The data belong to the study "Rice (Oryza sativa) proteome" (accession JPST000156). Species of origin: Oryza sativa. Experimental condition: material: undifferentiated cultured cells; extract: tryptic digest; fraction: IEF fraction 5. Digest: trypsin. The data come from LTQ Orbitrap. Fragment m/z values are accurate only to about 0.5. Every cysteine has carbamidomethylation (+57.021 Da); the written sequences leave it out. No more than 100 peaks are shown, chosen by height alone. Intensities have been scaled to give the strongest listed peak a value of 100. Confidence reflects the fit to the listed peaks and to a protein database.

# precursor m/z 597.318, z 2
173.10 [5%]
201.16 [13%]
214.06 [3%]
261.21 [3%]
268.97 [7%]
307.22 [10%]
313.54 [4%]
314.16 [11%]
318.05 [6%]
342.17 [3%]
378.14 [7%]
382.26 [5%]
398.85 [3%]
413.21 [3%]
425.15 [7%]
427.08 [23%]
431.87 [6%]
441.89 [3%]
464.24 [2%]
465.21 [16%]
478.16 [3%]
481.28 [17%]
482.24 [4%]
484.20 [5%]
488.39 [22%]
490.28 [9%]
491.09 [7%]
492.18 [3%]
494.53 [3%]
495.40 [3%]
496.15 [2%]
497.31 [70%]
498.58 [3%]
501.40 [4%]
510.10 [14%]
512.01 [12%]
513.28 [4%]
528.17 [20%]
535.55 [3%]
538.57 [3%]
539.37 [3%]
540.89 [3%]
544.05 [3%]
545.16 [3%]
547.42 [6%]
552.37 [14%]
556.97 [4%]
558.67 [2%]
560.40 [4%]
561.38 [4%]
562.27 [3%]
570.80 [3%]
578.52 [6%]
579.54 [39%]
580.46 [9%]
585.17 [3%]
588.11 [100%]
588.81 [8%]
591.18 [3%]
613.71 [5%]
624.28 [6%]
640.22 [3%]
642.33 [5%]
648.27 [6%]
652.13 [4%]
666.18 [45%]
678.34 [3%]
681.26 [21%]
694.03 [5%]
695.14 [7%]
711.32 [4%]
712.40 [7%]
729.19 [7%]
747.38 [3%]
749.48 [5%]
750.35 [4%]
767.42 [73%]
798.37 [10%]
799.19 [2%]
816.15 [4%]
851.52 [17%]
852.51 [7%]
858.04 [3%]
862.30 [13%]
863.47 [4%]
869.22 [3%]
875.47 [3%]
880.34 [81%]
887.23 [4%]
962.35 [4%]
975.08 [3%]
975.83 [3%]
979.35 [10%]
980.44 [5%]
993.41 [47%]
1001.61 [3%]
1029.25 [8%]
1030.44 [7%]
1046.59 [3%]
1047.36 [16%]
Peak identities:
| m/z | ion |
|---|---|
| 173.10 | a2 |
| 201.16 | b2 |
| 307.22 | y2 |
| 314.16 | b3 |
| 378.14 | y3 |
| 427.08 | b4 |
| 465.21 | y4 |
| 488.39 | y9-H2O²⁺ |
| 497.31 | y9²⁺ |
| 510.10 | b5-H2O |
| 528.17 | b5 |
| 552.37 | y5 |
| 588.11 | p-H2O²⁺ |
| 624.28 | b6-H2O |
| 642.33 | b6 |
| 648.27 | y6-H2O |
| 666.18 | y6 |
| 711.32 | b7-H2O |
| 712.40 | b7-NH3 |
| 767.42 | y7 |
| 798.37 | b8-H2O |
| 799.19 | b8-H2O 13C |
| 862.30 | y8-H2O |
| 880.34 | y8 |
| 993.41 | y9 |
| 1047.36 | b10 |
Match: SIILTNSSACK
Match confidence: 0.99
Calculated monoisotopic mass: 1192.6122 Da
Explained intensity: 62%
Bonds covered: 9 of 10
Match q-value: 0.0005
Residues whose order the peaks leave open: S1-I2